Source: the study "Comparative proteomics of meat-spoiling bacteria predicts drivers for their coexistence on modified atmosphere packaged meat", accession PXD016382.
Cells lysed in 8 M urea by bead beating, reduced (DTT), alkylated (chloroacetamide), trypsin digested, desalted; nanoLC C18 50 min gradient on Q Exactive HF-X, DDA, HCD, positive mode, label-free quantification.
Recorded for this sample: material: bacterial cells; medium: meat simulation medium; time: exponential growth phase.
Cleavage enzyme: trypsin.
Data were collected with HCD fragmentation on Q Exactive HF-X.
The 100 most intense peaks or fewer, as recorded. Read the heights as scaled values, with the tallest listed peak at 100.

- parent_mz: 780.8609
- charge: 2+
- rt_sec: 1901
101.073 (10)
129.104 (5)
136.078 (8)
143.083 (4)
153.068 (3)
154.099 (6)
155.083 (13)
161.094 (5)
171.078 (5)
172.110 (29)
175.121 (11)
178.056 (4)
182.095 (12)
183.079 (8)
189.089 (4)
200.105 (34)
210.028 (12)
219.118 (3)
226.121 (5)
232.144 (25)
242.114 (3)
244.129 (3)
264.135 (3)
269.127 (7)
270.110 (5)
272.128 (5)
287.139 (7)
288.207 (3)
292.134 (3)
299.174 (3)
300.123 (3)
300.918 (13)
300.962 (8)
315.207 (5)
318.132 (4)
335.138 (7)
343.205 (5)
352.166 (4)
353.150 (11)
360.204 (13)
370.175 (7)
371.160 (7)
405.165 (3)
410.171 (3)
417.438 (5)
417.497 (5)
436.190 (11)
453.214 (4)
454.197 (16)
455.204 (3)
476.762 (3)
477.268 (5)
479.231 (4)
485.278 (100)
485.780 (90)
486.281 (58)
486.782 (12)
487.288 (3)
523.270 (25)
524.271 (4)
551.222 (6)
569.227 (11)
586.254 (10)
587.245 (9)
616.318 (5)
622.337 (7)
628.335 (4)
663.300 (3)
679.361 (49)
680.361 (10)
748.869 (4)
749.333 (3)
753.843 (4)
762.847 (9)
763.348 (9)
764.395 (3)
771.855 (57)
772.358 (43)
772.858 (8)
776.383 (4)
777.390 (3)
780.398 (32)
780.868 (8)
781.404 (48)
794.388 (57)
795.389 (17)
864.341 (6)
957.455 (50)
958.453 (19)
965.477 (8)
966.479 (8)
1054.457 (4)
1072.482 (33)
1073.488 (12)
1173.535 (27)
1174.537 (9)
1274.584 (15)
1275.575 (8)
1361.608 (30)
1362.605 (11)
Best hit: QASTTDYN[+0.9840]GVYQGR [0.99]
Formula: C65H97N19O26; Monoisotopic mass: 1559.6852 Da; Matched intensity: 54%; Backbone bonds with an ion: 12 of 13; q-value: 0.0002; Precursor neutral mass: 1559.707 Da; Order not fixed by the main ion series: Q1-A2
Fragment annotation:
- 101.073: a1
- 136.078: imm(Y)
- 161.094: int(ST-CO)
- 171.078: int(ST-H2O)
- 172.110: a2
- 175.121: y1
- 182.095: b2-H2O
- 183.079: b2-NH3
- 189.089: int(ST)
- 200.105: b2
- 232.144: y2
- 269.127: b3-H2O
- 270.110: b3-NH3
- 272.128: int(N[+0.9840]GV)
- 287.139: b3
- 292.134: int(YQ)
- 300.123: int(TTD-H2O)
- 318.132: int(TTD)
- 360.204: y3
- 370.175: b4-H2O
- 371.160: b4-NH3
- 405.165: int(STTD)
- 479.231: y8^2+
- 523.270: y4
- 524.271: y4 iso1
- 586.254: b6-H2O
- 587.245: b6-NH3
- 622.337: y5
- 679.361: y6
- 680.361: y6 iso1
- 771.855: prec-H2O^2+
- 772.358: prec-H2O^2+ iso1
- 772.858: prec-H2O^2+ iso2
- 794.388: y7
- 795.389: y7 iso1
- 864.341: b8-H2O
- 957.455: y8
- 958.453: y8 iso1
- 1072.482: y9
- 1073.488: y9 iso1
- 1173.535: y10
- 1174.537: y10 iso1
- 1274.584: y11
- 1361.608: y12
- 1362.605: y12 iso1